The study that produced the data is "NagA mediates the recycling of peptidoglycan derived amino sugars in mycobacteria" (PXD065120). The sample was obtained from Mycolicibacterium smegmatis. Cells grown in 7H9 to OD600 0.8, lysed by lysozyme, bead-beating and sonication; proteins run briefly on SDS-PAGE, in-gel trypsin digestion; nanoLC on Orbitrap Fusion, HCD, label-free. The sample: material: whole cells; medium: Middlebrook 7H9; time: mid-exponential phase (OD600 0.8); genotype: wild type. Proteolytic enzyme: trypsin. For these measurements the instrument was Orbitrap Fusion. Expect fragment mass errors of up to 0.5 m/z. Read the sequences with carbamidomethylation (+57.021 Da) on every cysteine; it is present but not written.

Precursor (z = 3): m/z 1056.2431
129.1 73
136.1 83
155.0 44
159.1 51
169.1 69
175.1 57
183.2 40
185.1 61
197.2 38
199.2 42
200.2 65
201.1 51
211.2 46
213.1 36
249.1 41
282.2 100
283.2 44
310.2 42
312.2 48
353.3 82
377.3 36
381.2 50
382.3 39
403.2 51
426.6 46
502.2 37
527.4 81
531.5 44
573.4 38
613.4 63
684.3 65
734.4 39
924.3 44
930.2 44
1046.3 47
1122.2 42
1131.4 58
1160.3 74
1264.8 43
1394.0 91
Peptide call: APLVPGTPDPVKDADEVVAFAKEHGVPVAIK
Confidence in the match: 0.60
Runners-up: none found
Neutral mass: 3165.707 Da
Fragment annotation:
282.2: b3
1394.0: y27²⁺
527.4: y5
1160.3: y22²⁺
129.1: y1-H2O
169.1: b2
381.2: b4